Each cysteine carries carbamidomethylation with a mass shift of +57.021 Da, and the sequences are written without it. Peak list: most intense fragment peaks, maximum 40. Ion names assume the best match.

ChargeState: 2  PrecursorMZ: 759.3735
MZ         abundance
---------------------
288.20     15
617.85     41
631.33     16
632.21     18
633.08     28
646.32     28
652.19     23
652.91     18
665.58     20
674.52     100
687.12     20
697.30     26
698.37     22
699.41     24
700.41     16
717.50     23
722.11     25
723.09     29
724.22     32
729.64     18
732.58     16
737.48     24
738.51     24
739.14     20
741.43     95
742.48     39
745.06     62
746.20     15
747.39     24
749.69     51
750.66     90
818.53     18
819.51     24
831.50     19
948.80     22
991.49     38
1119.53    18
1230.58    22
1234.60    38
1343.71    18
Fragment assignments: 288.20 y2; 717.50 y6; 831.50 y7; 991.49 y8; 1119.53 y9; 1234.60 y10; 617.85 y10++; 674.52 y11++; 724.22 y12++; 687.12 b6; 1230.58 b11; 1343.71 b12; 699.41 y6-H2O; 665.58 y11-H2O++; 750.66 prec-H2O++
Peptide: AVIDQCNSDNILR (prob. 99%)
Chemical formula: C61H104N20O23S; Theoretical neutral mass: 1516.7304 Da; Bond coverage: 9 of 12; Protein match: Integrin alpha-2 (ITGA2, F6RHG7); Neutral mass: 1516.732 Da

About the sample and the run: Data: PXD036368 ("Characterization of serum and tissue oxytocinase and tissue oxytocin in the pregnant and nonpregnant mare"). organism=Equus caballus. Proteolysis: trypsin. Source instrument: Orbitrap Fusion. Fragment m/z values are accurate only to about 0.5.